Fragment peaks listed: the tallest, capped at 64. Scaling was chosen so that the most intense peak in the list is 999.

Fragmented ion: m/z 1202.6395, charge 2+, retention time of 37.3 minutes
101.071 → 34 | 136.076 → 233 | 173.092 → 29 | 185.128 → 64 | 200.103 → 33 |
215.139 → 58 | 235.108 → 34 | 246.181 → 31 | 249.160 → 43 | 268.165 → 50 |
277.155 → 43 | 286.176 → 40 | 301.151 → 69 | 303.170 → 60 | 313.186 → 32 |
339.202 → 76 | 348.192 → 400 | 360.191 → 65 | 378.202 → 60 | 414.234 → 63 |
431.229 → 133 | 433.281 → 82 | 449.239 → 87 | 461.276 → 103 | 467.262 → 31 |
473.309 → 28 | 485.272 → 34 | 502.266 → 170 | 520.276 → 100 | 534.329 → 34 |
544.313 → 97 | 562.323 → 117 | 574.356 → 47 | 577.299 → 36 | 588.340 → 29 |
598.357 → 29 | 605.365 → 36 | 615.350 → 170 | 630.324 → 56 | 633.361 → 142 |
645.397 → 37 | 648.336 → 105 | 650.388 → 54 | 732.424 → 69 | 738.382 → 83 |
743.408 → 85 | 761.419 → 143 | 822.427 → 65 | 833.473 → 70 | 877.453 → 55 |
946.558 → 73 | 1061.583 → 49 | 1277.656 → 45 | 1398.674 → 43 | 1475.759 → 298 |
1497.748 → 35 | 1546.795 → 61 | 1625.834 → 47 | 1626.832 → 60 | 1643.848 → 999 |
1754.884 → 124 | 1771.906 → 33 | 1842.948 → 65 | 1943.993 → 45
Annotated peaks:
y2: 246.18
y4: 473.31
y5: 574.36
y6: 645.40
y7: 732.42
y8: 833.47
y9: 946.56
y10: 1061.58
y12: 1277.66
y14: 1475.76
y14++: 738.38
y15: 1546.80
y16: 1643.85
y16++: 822.43
y17: 1771.91
y18: 1842.95
y19: 1943.99
b2: 185.13
b3: 348.19
b4: 461.28
b5: 562.32
b6: 633.36
b7: 761.42
y12-H2O++: 630.32
y16-H2O: 1625.83
y16-NH3: 1626.83
y17-NH3: 1754.88
y17-H2O++: 877.45
b5-H2O: 544.31
b6-H2O: 615.35
b7-H2O: 743.41
a4: 433.28
a5: 534.33
a6: 605.37
internal TA: 173.09
internal AQ: 200.10
internal LT: 215.14
internal AY: 235.11
internal YL-CO: 249.16
internal LTA-H2O: 268.17
internal YL: 277.16
internal LTA: 286.18
internal TAQ: 301.15
internal YLT-H2O: 360.19
internal YLT: 378.20
internal LTAQ: 414.23
internal AYLT: 449.24
immonium Q: 101.07
immonium Y: 136.08
ID: LAYLTAQPAPTSEDLTSATNIVK
Chance of being right: 99%
Monoisotopic mass: 2403.2533 Da | Explained intensity: 83% | Source protein: Alpha-2-macroglobulin (A2M, P01023) | Residues: 1214-1236 | Protein's organism: Homo sapiens | Precursor neutral mass: 2403.264 Da | Order not fixed by the main ion series: L1-A2, P10-T11, S12-E13, N20-I21, V22-K23

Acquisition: Sample origin: Homo sapiens. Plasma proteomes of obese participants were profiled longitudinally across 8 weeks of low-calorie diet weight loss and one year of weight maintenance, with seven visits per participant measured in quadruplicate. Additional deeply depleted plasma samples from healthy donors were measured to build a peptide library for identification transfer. Sample details: material: blood plasma; clinical group: obesity; extract: undepleted plasma digest. Fragmentation | HCD.